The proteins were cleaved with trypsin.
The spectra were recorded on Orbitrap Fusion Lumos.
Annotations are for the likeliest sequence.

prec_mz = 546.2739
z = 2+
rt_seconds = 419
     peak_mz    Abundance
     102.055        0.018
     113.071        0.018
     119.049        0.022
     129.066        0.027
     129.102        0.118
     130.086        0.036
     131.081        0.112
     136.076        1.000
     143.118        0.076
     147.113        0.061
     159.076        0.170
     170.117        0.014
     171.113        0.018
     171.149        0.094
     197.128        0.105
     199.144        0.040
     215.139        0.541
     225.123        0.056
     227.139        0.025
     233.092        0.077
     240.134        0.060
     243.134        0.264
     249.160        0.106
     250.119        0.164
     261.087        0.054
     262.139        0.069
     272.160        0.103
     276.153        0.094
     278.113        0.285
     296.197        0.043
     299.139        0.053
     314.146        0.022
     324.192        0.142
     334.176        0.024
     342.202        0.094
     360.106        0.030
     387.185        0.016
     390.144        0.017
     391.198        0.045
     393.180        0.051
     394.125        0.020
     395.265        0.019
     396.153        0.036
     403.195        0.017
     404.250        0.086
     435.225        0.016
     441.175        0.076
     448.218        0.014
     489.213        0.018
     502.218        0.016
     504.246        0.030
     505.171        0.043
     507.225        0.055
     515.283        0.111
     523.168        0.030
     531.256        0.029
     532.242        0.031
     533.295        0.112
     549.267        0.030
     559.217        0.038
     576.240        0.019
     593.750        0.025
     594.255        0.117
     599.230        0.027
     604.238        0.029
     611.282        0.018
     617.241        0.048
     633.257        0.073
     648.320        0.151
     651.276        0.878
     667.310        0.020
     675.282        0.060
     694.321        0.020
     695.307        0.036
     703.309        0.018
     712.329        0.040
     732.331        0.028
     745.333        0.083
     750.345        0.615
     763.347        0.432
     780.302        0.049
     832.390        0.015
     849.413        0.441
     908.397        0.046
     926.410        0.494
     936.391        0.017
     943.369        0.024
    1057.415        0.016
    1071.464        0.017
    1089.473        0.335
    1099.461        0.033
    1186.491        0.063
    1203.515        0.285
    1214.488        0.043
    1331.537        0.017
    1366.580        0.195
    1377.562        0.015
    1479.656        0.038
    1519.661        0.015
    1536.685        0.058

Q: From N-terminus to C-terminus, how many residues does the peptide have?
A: The peptide is 10 residues long.

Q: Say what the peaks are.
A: 102.055 a1 | 129.102 y1-H2O | 130.086 y1-NH3 | 147.113 y1 | 215.139 a2 | 225.123 b2-H2O | 243.134 b2 | 262.139 y2 | 324.192 b3-H2O | 342.202 b3 | 390.144 int(GSNM) | 393.180 y3 | 489.213 y4-H2O | 507.225 y4 | 576.240 y5-H2O | 594.255 y5 | 651.276 y6 | 732.331 y7-H2O | 750.345 y7 | 832.390 y8-NH3 | 849.413 y8

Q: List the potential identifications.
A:
1) EIVVGSNMDK	0.99
Likely interfering peptide: TGLYNYYDDEKEK/3 at m/z 546.58, with 159.076 b2 | 272.160 b3 | 276.153 y2 | 404.250 y3 | 435.225 b4 | 533.295 y4 | 549.267 b5 | 648.320 y5 | 712.329 b6 | 763.347 y6 | 926.410 y7 | 1089.473 y8 | 1203.515 y9 | 1366.580 y10 | 1479.656 y11 | 1536.685 y12